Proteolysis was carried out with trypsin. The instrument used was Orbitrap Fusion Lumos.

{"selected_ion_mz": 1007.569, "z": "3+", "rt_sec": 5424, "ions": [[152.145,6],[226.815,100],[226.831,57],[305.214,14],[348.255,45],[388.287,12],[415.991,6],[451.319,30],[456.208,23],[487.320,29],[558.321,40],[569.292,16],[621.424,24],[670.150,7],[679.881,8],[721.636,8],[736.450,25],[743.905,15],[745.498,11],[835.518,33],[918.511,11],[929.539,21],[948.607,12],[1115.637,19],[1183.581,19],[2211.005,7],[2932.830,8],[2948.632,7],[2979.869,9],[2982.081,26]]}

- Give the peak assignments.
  {"y(1)": 451.319, "y(3)": 621.424, "y(4)": 736.450, "y(5)": 835.518, "y(6)": 948.607, "b(1)": 456.208, "b(2)": 569.292, "b(4)": 1115.637, "b(4)++": 558.321, "b(7)++": 743.905, "tag ion": 305.214}

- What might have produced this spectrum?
  (tmtpro)-C(triox)INK(tmtpro)LEEITSGDLIVDGLK(tmtpro)
Reliability: probable
Next best: none found